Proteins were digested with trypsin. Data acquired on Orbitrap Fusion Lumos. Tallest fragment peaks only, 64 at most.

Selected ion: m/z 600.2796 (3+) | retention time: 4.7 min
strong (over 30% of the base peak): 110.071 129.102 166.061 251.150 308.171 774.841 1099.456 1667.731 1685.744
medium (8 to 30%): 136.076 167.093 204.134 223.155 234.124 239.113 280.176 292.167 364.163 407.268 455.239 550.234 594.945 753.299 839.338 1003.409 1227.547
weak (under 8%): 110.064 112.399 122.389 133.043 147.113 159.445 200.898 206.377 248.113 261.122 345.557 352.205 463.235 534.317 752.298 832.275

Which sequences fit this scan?
IHTGYKPYSC(+57.02)EVC(+57.02)GK [confident]

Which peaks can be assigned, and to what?
147.113 is y1, 204.134 is y2, 364.163 is y3, 463.235 is y4, 752.298 is y6, 839.338 is y7, 1099.456 is y9, 550.234 is y9 2+, 1227.547 is y10, 774.841 is y13 2+, 1685.744 is y14, 251.150 is b2, 352.205 is b3, 129.102 is y1-H2O, 1667.731 is y14-H2O, 223.155 is a2, 239.113 is HT internal, 261.122 is PY internal, 292.167 is YK internal, 110.071 is Imm-H, 133.043 is Imm-C(cam), 136.076 is Imm-Y